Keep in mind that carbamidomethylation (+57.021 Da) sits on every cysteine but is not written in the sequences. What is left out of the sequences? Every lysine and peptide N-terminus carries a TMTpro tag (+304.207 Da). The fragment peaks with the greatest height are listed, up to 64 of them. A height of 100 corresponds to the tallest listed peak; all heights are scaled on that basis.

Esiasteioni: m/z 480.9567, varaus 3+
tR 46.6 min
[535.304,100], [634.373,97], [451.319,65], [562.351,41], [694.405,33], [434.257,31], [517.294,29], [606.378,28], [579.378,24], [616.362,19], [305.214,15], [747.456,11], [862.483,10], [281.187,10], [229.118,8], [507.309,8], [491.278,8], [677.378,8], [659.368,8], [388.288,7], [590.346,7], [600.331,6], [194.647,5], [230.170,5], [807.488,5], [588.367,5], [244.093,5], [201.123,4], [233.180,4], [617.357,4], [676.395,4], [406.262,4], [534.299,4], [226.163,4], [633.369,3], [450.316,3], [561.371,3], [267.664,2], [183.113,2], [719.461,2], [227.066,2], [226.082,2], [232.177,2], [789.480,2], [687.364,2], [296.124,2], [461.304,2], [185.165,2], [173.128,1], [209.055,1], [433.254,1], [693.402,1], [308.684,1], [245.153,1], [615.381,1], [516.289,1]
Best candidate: ETVLDQK (prob. 0.99)
PTMs: only the fixed ones | Theoretical neutral mass: 1439.8481 Da | Error: +0.1 ppm | Bond coverage: 6 of 6 | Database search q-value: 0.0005 | Observed mass: 1439.848 Da | Order not shown by the fragments: none
Fragment matches:
451.319: y1
226.163: y1++
579.378: y2
694.405: y3
807.488: y4
434.257: b1
535.304: b2
634.373: b3
747.456: b4
862.483: b5
561.371: y2-H2O
562.351: y2-NH3
676.395: y3-H2O
677.378: y3-NH3
789.480: y4-H2O
517.294: b2-H2O
616.362: b3-H2O
406.262: a1
507.309: a2
606.378: a3
719.461: a4
173.128: int TV-CO
183.113: int TV-H2O
201.123: int TV
229.118: int LD
244.093: int DQ
305.214: cleaved tag

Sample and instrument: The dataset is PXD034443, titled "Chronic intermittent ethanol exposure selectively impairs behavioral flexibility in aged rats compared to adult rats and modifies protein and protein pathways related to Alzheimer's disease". Origin (species): Rattus norvegicus. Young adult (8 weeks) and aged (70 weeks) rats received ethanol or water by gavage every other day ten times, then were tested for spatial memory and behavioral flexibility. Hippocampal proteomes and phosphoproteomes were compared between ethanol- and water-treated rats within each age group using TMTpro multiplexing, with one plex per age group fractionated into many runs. Recorded for this sample: material: hippocampus; time: aged (70 weeks old at start); tmt mix: ethanol gavage and water gavage rats; fraction: 21. The protease here was trypsin. The measurements were made on Q Exactive HF.